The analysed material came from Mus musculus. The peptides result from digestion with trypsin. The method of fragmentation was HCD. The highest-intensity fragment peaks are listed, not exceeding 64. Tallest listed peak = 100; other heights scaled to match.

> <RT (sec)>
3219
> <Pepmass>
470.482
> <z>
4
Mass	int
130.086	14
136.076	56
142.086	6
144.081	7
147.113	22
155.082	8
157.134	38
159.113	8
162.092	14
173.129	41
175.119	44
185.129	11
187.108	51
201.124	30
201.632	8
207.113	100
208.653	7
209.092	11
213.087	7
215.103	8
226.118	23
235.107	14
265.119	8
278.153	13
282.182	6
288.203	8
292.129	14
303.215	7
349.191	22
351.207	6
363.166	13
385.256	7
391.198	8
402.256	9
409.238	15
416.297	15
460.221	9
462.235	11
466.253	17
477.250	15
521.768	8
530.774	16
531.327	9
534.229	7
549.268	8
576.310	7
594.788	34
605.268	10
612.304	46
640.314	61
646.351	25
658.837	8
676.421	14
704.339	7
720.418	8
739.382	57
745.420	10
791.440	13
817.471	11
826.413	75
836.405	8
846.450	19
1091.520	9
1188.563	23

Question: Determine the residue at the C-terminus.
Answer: The residue is arginine (R).

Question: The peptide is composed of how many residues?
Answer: 16 residues in total.

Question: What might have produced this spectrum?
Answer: SFDVNKPGC[Carbamidomethyl]EVDDLKR
ID confidence: almost certain, 99%
Runners-up: none

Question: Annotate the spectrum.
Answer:
- 175.12: y1
- 207.11: a2
- 208.65: y3^2+
- 235.11: b2
- 303.22: y2
- 416.30: y3
- 531.33: y4
- 594.79: y10^2+
- 646.35: y5
- 658.84: y11^2+
- 745.42: y6
- 1091.52: y9
- 1188.56: y10

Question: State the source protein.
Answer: protein-synthesizing GTPase (Eif2s3y, Q9D791), residues 261 to 276.

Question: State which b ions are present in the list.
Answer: b2.

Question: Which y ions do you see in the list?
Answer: y1, y2, y3, y4, y5, y6, y9, y10 and y11.